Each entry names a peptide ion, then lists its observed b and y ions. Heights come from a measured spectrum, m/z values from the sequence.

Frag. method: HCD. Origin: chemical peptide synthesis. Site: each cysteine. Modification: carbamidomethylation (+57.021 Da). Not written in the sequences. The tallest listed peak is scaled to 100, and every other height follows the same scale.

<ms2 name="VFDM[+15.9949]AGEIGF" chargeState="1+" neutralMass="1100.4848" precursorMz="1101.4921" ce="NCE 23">
<MZ>362.171 509.206 580.244 593.293 637.265 740.328 766.308 855.355 879.392 936.413</MZ>
<rel_int>1 7 17 4 9 3 68 6 100 21</rel_int>
<ann>"b3" "b4" "b5" "y6" "b6" "y7" "b7" "y8" "b8" "b9"</ann>
</ms2>

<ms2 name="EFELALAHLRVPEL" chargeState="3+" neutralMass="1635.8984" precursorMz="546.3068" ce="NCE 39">
<MZ>132.102 261.145 277.118 358.197 406.161 432.259 457.266 467.777 524.319 559.838 613.367 616.380 680.901 726.451 863.510 934.547 1047.631 1118.668 1231.752</MZ>
<rel_int>23 4 25 63 2 100 8 43 20 40 52 13 4 90 79 80 23 19 2</rel_int>
<ann>"y1" "y2" "b2" "y3" "b3" "y7++" "y4" "y8++" "y9++" "y10++" "y5" "y11++" "y12++" "y6" "y7" "y8" "y9" "y10" "y11"</ann>
</ms2>

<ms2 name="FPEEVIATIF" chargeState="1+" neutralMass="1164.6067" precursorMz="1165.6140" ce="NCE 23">
<MZ>166.086 279.170 503.214 602.282 715.366 786.403 887.451 1000.535</MZ>
<rel_int>25 11 17 52 80 75 78 100</rel_int>
<ann>"y1" "y2" "b4" "b5" "b6" "b7" "b8" "b9"</ann>
</ms2>

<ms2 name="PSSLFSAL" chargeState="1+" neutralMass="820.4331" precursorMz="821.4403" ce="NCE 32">
<MZ>132.102 185.092 203.139 272.124 290.171 385.208 437.239 532.277 619.309 690.346</MZ>
<rel_int>2 24 9 100 6 88 5 35 17 15</rel_int>
<ann>"y1" "b2" "y2" "b3" "y3" "b4" "y4" "b5" "b6" "b7"</ann>
</ms2>

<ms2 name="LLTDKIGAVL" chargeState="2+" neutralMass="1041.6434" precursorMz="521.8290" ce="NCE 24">
<MZ>132.102 227.175 231.170 328.223 406.747 408.745 456.282 465.287 472.313 571.345 600.408 684.429 715.435 812.488 816.483 911.556 929.567</MZ>
<rel_int>11 38 7 3 2 2 8 3 1 1 2 2 9 17 100 17 8</rel_int>
<ann>"y1" "b2" "y2" "b3" "b8++" "y8++" "b9++" "y9++" "y5" "b5" "y6" "b6" "y7" "b8" "y8" "b9" "y9"</ann>
</ms2>

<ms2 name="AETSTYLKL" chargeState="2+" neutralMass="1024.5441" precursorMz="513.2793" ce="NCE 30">
<MZ>132.102 201.087 260.197 302.135 373.281 413.239 536.344 637.392 724.424 825.472 954.514</MZ>
<rel_int>11 87 43 10 15 9 15 23 35 100 7</rel_int>
<ann>"y1" "b2" "y2" "b3" "y3" "y7++" "y4" "y5" "y6" "y7" "y8"</ann>
</ms2>

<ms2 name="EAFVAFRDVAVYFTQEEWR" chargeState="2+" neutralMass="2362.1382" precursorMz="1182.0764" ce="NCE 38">
<MZ>175.119 201.087 348.155 361.198 447.224 490.241 518.261 553.785 603.319 619.283 665.329 747.342 821.430 848.390 849.915 923.450 936.457 937.460 958.968 995.458 1008.502 1035.526 1082.036 1106.563 1117.555 1158.521 1205.631 1257.590 1328.627 1368.695 1427.695 1515.763 1542.722 1616.811 1845.892 1873.912</MZ>
<rel_int>55 48 63 100 16 28 11 4 1 8 2 8 12 12 4 2 32 15 4 11 7 5 2 18 14 26 25 13 21 11 20 5 11 2 1 4</rel_int>
<ann>"y1" "b2" "b3" "y2" "b4" "y3" "b5" "b10++" "b11++" "y4" "b6" "y5" "b7" "y6" "y13++" "y14++" "b8" "b16++" "y15++" "y7" "y16++" "b9" "y17++" "b10" "y18++" "y8" "b11" "y9" "y10" "b12" "y11" "b13" "y12" "b14" "y14" "b16"</ann>
</ms2>

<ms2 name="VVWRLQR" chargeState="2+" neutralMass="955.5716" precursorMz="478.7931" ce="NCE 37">
<MZ>175.119 199.144 286.685 303.178 379.725 416.262 429.259 541.325 572.363 654.409 758.442 782.467 857.510</MZ>
<rel_int>100 25 6 13 21 42 25 23 6 12 12 21 2</rel_int>
<ann>"y1" "b2" "y4++" "y2" "y5++" "y3" "y6++" "b4" "y4" "b5" "y5" "b6" "y6"</ann>
</ms2>

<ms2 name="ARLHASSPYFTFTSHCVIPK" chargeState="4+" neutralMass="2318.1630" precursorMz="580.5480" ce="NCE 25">
<MZ>147.113 239.648 244.166 275.166 318.682 357.250 362.198 377.207 410.725 420.723 471.247 478.288 492.257 532.934 544.781 549.326 561.945 565.791 595.305 616.315 621.958 636.358 654.981 668.840 723.390 740.373 750.371 753.408 798.898 840.440 842.414 885.930 941.487 981.968 1088.556 1189.603</MZ>
<rel_int>27 25 98 45 48 8 45 10 8 5 18 22 27 100 10 8 50 22 15 18 18 20 12 43 50 8 32 10 92 18 30 18 8 35 10 5</rel_int>
<ann>"y1" "b4++" "y2" "b5++" "b6++" "y3" "b7++" "y6++" "b8++" "y7++" "y8++" "b4" "b9++" "y13+++" "y9++" "b5" "y14+++" "b10++" "y10++" "b11++" "b16+++" "b6" "b17+++" "y11++" "b7" "b13++" "y12++" "y6" "y13++" "y7" "y14++" "y15++" "y8" "b17++" "y9" "y10"</ann>
</ms2>

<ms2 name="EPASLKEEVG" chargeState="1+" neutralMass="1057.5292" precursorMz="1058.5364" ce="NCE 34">
<MZ>175.108 227.103 298.140 385.172 498.256 561.288 626.351 674.372 755.393 761.404 884.436 929.494 983.504</MZ>
<rel_int>7 12 12 35 30 100 30 12 58 12 51 14 23</rel_int>
<ann>"y2" "b2" "b3" "b4" "b5" "y5" "b6" "y6" "b7" "y7" "b8" "y9" "b9"</ann>
</ms2>

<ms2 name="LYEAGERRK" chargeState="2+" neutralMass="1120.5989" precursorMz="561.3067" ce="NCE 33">
<MZ>147.113 277.155 358.712 406.197 423.233 459.315 488.254 504.765 716.416 845.459</MZ>
<rel_int>10 80 100 30 10 60 60 30 10 20</rel_int>
<ann>"y1" "b2" "y6++" "b3" "y7++" "y3" "b8++" "y8++" "y6" "y7"</ann>
</ms2>

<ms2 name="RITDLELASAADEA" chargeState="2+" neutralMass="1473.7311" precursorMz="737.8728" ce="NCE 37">
<MZ>219.098 270.192 334.124 371.240 405.162 421.243 456.761 486.267 500.277 599.351 728.394 841.478 912.515 999.547 1070.584 1141.621 1256.648</MZ>
<rel_int>4 2 4 2 1 14 5 34 2 14 100 35 27 16 13 8 18</rel_int>
<ann>"y2" "b2" "y3" "b3" "y4" "b7++" "b8++" "b4" "b9++" "b5" "b6" "b7" "b8" "b9" "b10" "b11" "b12"</ann>
</ms2>

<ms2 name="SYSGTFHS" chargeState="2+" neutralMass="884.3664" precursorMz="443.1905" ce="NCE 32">
<MZ>243.109 251.103 390.177 491.225 548.246 635.278 798.342</MZ>
<rel_int>93 41 11 9 27 100 4</rel_int>
<ann>"y2" "b2" "y3" "y4" "y5" "y6" "y7"</ann>
</ms2>